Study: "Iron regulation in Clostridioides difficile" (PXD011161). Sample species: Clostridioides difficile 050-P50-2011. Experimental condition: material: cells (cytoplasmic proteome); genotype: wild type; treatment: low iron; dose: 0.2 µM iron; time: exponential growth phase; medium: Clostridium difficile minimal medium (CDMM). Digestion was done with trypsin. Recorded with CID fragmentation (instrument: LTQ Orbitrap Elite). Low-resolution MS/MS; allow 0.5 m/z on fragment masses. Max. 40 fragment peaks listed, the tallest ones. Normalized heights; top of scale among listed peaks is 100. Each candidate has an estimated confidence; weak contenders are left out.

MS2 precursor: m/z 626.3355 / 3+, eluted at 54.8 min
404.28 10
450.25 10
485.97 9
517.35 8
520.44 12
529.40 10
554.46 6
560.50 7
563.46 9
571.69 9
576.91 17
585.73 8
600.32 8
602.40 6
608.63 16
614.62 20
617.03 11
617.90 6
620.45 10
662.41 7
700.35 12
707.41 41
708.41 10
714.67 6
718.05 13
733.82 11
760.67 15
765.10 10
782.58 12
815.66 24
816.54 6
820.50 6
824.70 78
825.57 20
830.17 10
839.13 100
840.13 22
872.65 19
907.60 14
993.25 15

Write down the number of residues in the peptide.
17 residues.

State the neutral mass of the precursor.
The m/z less the proton mass (1.00728), all multiplied by 3, is 1875.985 Da.

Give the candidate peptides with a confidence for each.
TQQLEKLESISGITSDK [0.99]

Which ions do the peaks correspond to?
450.25 is y4 | 563.46 is y5 | 707.41 is y7 | 820.50 is y8 | 907.60 is y9 | 760.67 is y14^2 | 824.70 is y15^2 | 600.32 is b5 | 485.97 is b8^2 | 529.40 is b9^2 | 714.67 is b13^2 | 765.10 is b14^2 | 602.40 is y6-H2O | 815.66 is y15-H2O^2 | 520.44 is b9-H2O^2 | 576.91 is b10-H2O^2 | 708.41 is y7+i